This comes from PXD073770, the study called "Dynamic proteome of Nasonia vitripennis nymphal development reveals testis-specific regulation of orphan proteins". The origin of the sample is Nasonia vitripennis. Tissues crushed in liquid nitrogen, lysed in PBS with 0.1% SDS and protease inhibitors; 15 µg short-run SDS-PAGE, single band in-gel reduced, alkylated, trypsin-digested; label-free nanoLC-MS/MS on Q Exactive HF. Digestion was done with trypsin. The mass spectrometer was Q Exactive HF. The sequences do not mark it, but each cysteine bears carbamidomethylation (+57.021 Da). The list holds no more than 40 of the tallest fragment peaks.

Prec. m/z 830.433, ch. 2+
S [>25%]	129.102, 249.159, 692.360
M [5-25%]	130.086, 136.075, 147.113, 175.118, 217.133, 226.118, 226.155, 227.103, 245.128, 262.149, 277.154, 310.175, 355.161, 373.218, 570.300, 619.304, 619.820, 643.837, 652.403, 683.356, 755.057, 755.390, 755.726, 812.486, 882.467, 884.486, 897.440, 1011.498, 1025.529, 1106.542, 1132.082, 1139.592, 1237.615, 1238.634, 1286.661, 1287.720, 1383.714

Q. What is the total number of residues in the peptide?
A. 13 amino acid residues.

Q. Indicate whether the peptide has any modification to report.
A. No.

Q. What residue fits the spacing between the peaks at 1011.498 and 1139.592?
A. Between the peaks lies a gap of 128.094, matching lysine (K), for which the residue mass is 128.095.

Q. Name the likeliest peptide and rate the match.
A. YLPFKEDDKTLYK - 99%

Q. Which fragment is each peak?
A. y1-H2O (129.102), y1-NH3 (130.086), immonium Y (136.075), y1 (147.113), int. PF-CO (217.133), int. PF (245.128), a2 (249.159), b2 (277.154), y2 (310.175), y9++ (570.300), b10++ (619.304), y10++ (643.837), y5 (652.403), y11-H2O++ (683.356), y11++ (692.360), y8 (1011.498), y9 (1139.592), b10 (1237.615), y10 (1286.661), y11 (1383.714)

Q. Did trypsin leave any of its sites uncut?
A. Uncut after K5 and K9; total 2.